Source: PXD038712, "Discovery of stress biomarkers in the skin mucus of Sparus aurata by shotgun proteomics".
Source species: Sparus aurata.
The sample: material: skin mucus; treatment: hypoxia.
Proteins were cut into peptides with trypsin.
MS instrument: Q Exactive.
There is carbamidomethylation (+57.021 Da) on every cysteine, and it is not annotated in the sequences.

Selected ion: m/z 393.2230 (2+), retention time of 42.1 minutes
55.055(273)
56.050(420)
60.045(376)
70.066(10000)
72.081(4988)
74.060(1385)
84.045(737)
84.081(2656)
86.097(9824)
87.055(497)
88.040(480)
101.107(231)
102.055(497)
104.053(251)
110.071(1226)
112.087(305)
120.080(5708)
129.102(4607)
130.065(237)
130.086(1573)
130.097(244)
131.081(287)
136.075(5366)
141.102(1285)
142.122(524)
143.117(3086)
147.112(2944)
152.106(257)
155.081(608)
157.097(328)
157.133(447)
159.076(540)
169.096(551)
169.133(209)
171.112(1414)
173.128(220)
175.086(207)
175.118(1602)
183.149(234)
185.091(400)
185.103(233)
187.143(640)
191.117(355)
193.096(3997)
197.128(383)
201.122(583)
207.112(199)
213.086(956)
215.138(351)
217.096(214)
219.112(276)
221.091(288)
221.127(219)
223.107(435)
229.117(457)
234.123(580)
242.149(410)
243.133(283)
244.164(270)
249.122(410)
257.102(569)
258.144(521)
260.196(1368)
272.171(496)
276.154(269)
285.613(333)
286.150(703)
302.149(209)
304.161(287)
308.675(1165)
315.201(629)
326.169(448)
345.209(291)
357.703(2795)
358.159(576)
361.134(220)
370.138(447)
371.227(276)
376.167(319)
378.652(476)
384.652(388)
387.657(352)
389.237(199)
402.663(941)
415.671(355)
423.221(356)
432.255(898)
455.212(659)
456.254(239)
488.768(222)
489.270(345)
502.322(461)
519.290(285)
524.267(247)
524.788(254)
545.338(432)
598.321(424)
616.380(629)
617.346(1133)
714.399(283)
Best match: APDLELK, probability 99%
Mods: none
Theoretical neutral mass: 784.4331 Da
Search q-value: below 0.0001
Protein: AHNAK nucleoprotein (AHNAK, A0A671VWS5)
Organism: Sparus aurata
Stretches of unproven order: none
Assigned peaks:
mz,ion
70.07,P immonium
84.05,E-H2O immonium
84.08,K-NH3 immonium
86.10,L/I immonium
88.04,D immonium
101.11,K immonium
102.06,E immonium
129.10,y1-H2O
130.09,y1-NH3
141.10,a2
147.11,y1
169.10,b2
260.20,y2
326.17,int(PDL)
357.70,y6²⁺
358.16,int(DLE)
371.23,y3-H2O
389.24,y3
455.21,int(PDLE)
502.32,y4
617.35,y5
714.40,y6